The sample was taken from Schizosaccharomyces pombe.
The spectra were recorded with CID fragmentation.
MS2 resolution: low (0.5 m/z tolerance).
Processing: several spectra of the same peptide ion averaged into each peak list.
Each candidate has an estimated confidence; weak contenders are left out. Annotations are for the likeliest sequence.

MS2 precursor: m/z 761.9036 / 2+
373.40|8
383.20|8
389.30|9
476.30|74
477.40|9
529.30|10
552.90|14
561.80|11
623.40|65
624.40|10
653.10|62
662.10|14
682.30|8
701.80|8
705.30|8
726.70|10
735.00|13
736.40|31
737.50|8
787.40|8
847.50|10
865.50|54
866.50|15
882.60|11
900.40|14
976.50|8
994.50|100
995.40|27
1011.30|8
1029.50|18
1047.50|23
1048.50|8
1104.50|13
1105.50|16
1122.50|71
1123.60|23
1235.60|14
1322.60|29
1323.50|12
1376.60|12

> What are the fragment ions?
y3 (389.30) | y4 (476.30) | y5 (623.40) | y6 (736.40) | y7 (865.50) | y8 (994.50) | y9 (1122.50) | y9++ (561.80) | y10 (1235.60) | y11 (1322.60) | y11++ (662.10) | y12++ (705.30) | b5 (529.30) | b7 (787.40) | b8 (900.40) | b9 (1047.50) | b12 (1376.60) | y7-H2O (847.50) | y8-H2O (976.50) | y9-H2O (1104.50) | y9-NH3 (1105.50) | y9-H2O++ (552.90) | b4-H2O (383.20) | b9-H2O (1029.50) | y4 13C (477.40) | y5 13C (624.40) | y6 13C (737.50) | y7 13C (866.50) | y8 13C (995.40) | b9 13C (1048.50) | y9 13C (1123.60) | y11 13C (1323.50)

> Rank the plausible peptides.
1. LSSLQEELFSLEK - 0.99

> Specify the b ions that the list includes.
b5, b7, b8, b9 and b12.

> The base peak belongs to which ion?
The ion at m/z 994.50 is y8, corresponding to the last 8 residues (EELFSLEK), charge 1+.